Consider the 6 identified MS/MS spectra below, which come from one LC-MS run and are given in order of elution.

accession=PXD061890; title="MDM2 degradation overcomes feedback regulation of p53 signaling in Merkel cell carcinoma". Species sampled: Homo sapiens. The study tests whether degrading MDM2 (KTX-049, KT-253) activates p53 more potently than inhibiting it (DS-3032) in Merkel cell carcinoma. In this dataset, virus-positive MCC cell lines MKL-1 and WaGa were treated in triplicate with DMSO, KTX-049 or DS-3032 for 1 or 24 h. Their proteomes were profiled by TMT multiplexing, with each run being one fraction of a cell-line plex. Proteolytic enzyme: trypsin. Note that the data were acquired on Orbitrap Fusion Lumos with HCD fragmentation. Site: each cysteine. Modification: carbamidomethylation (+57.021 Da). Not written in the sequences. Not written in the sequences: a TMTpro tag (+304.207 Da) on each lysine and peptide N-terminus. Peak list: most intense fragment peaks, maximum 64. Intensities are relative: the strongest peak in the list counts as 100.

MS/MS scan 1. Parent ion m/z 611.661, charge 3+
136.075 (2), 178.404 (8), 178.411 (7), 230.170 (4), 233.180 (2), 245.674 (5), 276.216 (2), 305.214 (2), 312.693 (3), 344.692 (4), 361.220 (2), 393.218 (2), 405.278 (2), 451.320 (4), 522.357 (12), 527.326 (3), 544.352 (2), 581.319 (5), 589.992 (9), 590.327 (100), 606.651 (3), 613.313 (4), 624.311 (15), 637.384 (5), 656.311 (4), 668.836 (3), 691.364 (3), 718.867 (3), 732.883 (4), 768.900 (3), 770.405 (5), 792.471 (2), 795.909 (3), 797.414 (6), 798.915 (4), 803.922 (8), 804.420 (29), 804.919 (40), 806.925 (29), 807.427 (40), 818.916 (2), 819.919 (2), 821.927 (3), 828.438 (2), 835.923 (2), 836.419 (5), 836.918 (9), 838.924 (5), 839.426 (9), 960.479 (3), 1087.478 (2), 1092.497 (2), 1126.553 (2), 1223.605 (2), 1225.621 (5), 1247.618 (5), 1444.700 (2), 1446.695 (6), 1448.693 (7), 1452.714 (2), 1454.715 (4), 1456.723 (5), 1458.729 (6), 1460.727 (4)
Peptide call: M[+15.9949]RPPAYCDAK (0.90)
Modified residues: oxidation on M1
Chemical formula: C67[13C]14H131N17[15N]4O22S2
Bond coverage: 7 of 9
Measured neutral mass: 1831.961 Da
Explained peaks: 590.327 [parent-64^3] | 522.357 [y2] | 797.414 [y4] | 1247.618 [b8-64] | 1225.621 [y8] | 637.384 [y3] | 451.320 [y1] | 613.313 [y8^2] | 656.311 [b8^2] | 344.692 [b3-17^2] | 691.364 [y9^2] | 960.479 [y5] | 544.352 [b2-64] | 136.075 [imm Y] | 305.214 [intact tag] | 393.218 [b4-17^2]

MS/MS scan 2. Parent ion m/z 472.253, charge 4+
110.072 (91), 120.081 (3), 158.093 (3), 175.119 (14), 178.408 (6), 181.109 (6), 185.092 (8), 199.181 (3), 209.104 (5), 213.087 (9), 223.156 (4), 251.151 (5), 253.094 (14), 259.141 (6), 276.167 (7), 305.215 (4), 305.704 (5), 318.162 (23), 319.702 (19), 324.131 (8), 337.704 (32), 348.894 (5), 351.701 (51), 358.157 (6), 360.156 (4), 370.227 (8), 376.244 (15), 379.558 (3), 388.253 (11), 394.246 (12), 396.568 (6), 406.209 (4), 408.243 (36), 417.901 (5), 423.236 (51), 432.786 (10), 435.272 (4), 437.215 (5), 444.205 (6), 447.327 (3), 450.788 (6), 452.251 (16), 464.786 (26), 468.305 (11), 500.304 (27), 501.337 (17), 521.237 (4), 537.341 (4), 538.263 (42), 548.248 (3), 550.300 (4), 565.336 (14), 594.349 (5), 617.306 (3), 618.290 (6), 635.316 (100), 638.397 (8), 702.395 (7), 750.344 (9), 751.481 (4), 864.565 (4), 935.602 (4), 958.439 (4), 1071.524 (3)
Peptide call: M[+15.9949]IHLLAHDPDFTR (0.99)
Modified residues: oxidation on M1
Chemical formula: C78[13C]7H133N21[15N]2O23S
Bond coverage: 12 of 12
Measured neutral mass: 1884.983 Da
Explained peaks: 635.316 [y5] | 110.072 [imm H] | 423.236 [y3] | 351.701 [b3^2] | 538.263 [y4] | 408.243 [b4^2] | 500.304 [b6^2] | 464.786 [b5^2] | 318.162 [y5^2] | 501.337 [b2-64] | 452.251 [b1] | 175.119 [y1] | 253.094 [internal HD] | 565.336 [b2] | 750.344 [y6] | 213.087 [internal DP] | 638.397 [b3-64] | 324.131 [internal AHD] | 185.092 [internal DP-28] | 702.395 [b3] | 276.167 [y2] | 444.205 [y7^2] | 618.290 [y5-17] | 181.109 [internal AH-28] | 259.141 [y2-17] | 417.901 [b8^3] | 437.215 [internal LAHD] | 251.151 [internal IH] | 209.104 [internal AH] | 305.215 [intact tag] | 864.565 [b5-64] | 935.602 [b6-64] | 537.341 [a2] | 958.439 [y8] | 360.156 [internal PDF] | 223.156 [internal IH-28] | 435.272 [internal HLLA] | 406.209 [y3-17] | 751.481 [b4-64] | 521.237 [y4-17] | 379.558 [b7^3] | 158.093 [y1-17] | 1071.524 [y9] | 617.306 [y5-18] | 120.081 [imm F]

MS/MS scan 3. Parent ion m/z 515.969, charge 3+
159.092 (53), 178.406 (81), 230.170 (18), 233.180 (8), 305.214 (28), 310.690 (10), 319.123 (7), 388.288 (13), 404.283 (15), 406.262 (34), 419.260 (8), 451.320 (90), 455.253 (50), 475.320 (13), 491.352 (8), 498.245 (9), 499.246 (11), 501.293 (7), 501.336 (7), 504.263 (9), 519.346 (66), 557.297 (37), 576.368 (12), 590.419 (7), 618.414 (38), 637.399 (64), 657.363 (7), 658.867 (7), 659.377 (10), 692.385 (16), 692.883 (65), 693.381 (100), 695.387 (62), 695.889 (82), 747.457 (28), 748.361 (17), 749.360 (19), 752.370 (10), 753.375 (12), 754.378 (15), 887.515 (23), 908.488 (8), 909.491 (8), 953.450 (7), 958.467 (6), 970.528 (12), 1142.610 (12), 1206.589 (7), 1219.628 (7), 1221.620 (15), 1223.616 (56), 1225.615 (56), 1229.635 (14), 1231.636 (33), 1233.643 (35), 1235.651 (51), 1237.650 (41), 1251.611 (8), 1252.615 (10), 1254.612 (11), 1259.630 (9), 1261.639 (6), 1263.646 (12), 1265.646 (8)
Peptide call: VATPVDWK, carrying a sodium ion in place of a proton (+21.982 Da) at an undetermined site (0.90)
Measured neutral mass: 1544.885 Da
Explained peaks: 451.320 [y1] | 637.399 [y2] | 159.092 [imm W] | 305.214 [intact tag] | 404.283 [b1] | 475.320 [b2] | 1142.610 [y7] | 576.368 [b3] | 970.528 [y5] | 310.690 [y2-17^2] | 909.491 [b6]

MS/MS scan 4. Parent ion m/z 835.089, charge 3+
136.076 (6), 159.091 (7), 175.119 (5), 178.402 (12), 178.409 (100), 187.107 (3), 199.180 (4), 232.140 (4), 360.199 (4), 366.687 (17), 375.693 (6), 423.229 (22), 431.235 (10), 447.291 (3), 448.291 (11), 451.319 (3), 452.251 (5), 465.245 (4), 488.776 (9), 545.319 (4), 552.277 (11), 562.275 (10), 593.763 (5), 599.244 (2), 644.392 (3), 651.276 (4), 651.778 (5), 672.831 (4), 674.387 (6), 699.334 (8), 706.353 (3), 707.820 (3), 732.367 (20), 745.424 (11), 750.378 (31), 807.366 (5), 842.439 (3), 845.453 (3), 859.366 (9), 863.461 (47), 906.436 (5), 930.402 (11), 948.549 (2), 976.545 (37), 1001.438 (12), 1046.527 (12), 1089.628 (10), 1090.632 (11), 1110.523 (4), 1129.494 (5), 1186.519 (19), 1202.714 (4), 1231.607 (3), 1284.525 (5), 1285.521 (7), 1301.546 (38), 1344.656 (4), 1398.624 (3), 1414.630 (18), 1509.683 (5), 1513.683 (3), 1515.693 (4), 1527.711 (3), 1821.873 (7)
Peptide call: CSPTLLLLN[+0.9840]GQAACHMAQGR (0.90)
Modified residues: deamidation on N9
Chemical formula: C98[13C]7H176N30[15N]2O32S3
Bond coverage: 18 of 19
Measured neutral mass: 2502.245 Da
Explained peaks: 863.461 [b5] | 1301.546 [y12] | 976.545 [b6] | 750.378 [b4] | 732.367 [b4-18] | 1186.519 [y11] | 1414.630 [y13] | 1001.438 [y9] | 552.277 [b2] | 930.402 [y8] | 1090.632 [b7 13C] | 1089.628 [b7] | 562.275 [y5] | 431.235 [y4] | 859.366 [y7] | 699.334 [y6] | 1285.521 [y12-17 13C] | 1129.494 [y10] | 1284.525 [y12-17] | 175.119 [y1] | 651.778 [y12^2 13C] | 593.763 [y11^2] | 651.276 [y12^2] | 465.245 [b1] | 1202.714 [b8] | 360.199 [y3] | 232.140 [y2] | 1527.711 [y14] | 845.453 [b5-18] | 707.820 [y13^2] | 948.549 [a6]

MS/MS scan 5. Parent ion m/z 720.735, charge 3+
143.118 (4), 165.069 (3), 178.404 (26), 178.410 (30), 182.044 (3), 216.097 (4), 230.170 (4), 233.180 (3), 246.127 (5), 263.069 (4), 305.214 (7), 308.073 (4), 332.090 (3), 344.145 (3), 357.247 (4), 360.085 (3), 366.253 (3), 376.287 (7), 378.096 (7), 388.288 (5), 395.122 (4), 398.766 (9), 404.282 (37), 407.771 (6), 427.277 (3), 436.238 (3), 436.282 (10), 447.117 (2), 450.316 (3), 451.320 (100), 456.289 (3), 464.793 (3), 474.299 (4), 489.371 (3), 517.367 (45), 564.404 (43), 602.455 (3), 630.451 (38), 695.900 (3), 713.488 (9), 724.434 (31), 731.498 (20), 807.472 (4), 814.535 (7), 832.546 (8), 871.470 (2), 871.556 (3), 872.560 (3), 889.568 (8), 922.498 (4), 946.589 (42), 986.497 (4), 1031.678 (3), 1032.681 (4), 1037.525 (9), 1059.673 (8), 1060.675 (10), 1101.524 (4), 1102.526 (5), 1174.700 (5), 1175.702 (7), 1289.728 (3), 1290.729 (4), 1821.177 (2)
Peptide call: VILTTGGIDDM[+15.9949]CLK (0.99)
Modified residues: oxidation on M11
Chemical formula: C81[13C]14H164N18[15N]4O29S2
Bond coverage: 13 of 13
Measured neutral mass: 2159.183 Da
Explained peaks: 451.320 [y1] | 517.367 [b2] | 564.404 [y2] | 946.589 [b7] | 630.451 [b3] | 404.282 [b1] | 724.434 [y3] | 731.498 [b4] | 1060.675 [b8 13C] | 713.488 [b4-18] | 1037.525 [y6-64] | 889.568 [b6] | 832.546 [b5] | 1059.673 [b8] | 305.214 [intact tag] | 814.535 [b5-18] | 1175.702 [b9 13C] | 378.096 [internal DDM[+15.9949]] | 376.287 [a1] | 1174.700 [b9] | 1102.526 [y6 13C] | 922.498 [y5-64] | 807.472 [y4-64] | 216.097 [internal TGG] | 263.069 [internal DM[+15.9949]] | 1101.524 [y6] | 986.497 [y5] | 308.073 [internal M[+15.9949]C] | 1290.729 [b10 13C] | 1032.681 [a8 13C] | 1031.678 [a8] | 489.371 [a2] | 436.238 [y4^2] | 1289.728 [b10] | 602.455 [a3] | 344.145 [internal IDD] | 871.556 [b6-18] | 871.470 [y4]

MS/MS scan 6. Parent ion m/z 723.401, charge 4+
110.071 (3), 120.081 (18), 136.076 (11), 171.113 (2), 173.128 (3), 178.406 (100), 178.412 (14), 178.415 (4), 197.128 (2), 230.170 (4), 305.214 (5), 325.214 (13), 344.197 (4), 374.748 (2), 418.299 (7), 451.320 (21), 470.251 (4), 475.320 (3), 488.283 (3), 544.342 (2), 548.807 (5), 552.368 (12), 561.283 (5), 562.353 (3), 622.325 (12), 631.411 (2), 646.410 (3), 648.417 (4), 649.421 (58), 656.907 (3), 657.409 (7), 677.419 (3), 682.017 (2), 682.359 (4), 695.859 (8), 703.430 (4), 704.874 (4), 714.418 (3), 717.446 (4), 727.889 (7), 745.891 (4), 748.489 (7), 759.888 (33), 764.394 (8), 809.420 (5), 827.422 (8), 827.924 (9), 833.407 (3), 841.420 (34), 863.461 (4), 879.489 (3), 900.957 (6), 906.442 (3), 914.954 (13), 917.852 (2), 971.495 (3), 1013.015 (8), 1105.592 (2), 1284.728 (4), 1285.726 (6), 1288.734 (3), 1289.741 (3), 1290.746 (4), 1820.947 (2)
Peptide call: IAIDHNQM[+15.9949]FQYFITVVPTK isolated at M+1 (0.99)
Modified residues: oxidation on M8
Chemical formula: C122[13C]14H211N27[15N]4O35S
Bond coverage: 13 of 18
Measured neutral mass: 2889.575 Da (M+1 peak)
Explained peaks: 649.421 [y3] | 841.420 [b11^2] | 759.888 [b10^2] | 451.320 [y1] | 120.081 [imm F] | 325.214 [y3^2] | 914.954 [b12^2] | 622.325 [b8^2] | 552.368 [y2] | 136.076 [imm Y] | 695.859 [b9^2] | 1013.015 [b14-18^2] | 748.489 [y4] | 418.299 [b1] | 305.214 [intact tag] | 548.807 [b7^2] | 717.446 [b4] | 110.071 [imm H] | 906.442 [b12-17^2] | 971.495 [b13^2] | 631.411 [y3-18] | 197.128 [internal VP] | 374.748 [y4^2]